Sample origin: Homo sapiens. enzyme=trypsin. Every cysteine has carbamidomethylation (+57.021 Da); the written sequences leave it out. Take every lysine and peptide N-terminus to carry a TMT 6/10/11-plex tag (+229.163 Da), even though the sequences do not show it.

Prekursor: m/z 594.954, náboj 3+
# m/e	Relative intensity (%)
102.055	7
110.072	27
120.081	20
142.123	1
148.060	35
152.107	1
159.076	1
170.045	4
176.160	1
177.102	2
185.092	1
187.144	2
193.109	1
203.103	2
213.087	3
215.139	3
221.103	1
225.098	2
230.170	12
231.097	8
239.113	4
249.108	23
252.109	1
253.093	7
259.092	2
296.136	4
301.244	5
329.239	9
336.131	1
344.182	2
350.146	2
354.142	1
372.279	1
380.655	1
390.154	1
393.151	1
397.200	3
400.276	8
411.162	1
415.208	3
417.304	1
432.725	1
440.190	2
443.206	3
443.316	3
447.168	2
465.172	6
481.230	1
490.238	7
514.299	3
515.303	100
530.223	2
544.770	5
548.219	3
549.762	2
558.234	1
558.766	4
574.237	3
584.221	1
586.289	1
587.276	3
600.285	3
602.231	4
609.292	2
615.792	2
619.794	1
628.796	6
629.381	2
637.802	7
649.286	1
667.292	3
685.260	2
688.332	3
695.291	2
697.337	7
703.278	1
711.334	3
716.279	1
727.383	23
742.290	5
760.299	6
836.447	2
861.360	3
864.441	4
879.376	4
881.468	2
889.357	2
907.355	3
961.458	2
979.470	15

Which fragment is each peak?
  515.303 b3
  148.060 y1
  110.072 H immonium
  249.108 y2
  727.383 b5
  120.081 F immonium
  979.470 b7
  230.170 cleaved tag
  329.239 b1
  231.097 y2-H2O
  400.276 b2
  253.093 internal DH
  637.802 b10²⁺
  490.238 b7²⁺
  102.055 E immonium
  465.172 internal DPDH
  628.796 b10-H2O²⁺
  301.244 a1
  558.766 b8²⁺
  296.136 internal HTG
  864.441 b6
  602.231 internal PDHDH
  239.113 internal HT
  711.334 b11²⁺
  215.139 internal LT
  443.206 internal HTGF
  213.087 internal DP
  600.285 b9-H2O²⁺
  225.098 internal DH-CO
  609.292 b9²⁺
  350.146 internal PDH
  549.762 b8-H2O²⁺
  187.144 internal LT-CO
  344.182 y3-H2O
  961.458 b7-H2O
  836.447 a6
  221.103 internal HT-H2O
  432.725 b6²⁺
  703.278 internal PDHDHT
  336.131 internal DHT-H2O
  411.162 internal DHTG
  481.230 b7-H2O²⁺
  390.154 internal HDH
  354.142 internal DHT
  185.092 internal DP-CO
  159.076 internal TG
  372.279 a2

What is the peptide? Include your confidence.
#1 VADPDHDHTGFLTE	high, 99%

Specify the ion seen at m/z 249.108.
The peak at m/z 249.108 is assigned to y2, which represents the last 2 residues (TE), charge 1+.